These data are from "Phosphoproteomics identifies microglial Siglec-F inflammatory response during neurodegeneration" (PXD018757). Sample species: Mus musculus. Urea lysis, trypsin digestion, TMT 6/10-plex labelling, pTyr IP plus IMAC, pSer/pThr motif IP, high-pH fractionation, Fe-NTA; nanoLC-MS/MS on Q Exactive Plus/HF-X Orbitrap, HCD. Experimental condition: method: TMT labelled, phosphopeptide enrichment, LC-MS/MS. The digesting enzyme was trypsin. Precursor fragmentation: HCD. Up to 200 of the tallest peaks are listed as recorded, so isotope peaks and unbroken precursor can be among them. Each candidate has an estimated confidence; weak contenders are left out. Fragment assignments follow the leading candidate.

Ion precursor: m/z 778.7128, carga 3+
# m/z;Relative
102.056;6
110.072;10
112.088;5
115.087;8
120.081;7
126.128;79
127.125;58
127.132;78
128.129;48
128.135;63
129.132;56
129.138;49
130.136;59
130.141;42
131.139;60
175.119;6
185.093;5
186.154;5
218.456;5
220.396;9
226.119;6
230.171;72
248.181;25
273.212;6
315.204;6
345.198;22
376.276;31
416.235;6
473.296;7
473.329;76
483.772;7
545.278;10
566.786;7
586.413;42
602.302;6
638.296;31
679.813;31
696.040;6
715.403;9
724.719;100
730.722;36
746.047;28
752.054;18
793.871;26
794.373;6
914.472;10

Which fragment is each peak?
376.276 = y1 +K[TMT6plex] | 473.329 = y2 +P | 586.413 = y3 +L | 345.198 = b1 +[TMT6plex]-D | 416.235 = b2 +A | 545.278 = b3 +E | 715.403 = y10-H3PO4++ | 746.047 = parent-H3PO4+++ | 102.056 = E immonium | 112.088 = R-NH3 immonium | 120.081 = F immonium | 230.171 = tag ion | 126.128 = reporter | 127.125 = reporter | 127.132 = reporter | 128.129 = reporter | 128.135 = reporter | 129.132 = reporter | 129.138 = reporter | 130.136 = reporter | 130.141 = reporter | 131.139 = reporter

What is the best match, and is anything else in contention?
[TMT6plex]-DAEM[Oxidation]DRNFDT[Phospho]LDLPK[TMT6plex]
Certainty: secure, 99%
Runners-up: none found

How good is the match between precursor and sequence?
Against the calculated m/z of 778.7078, the error is +6.4 ppm.

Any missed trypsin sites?
1, namely after R6.

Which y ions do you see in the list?
y1, y2 and y3.

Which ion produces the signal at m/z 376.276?
m/z 376.276 is assigned as y1, that is, the last residue (K), charge 1+.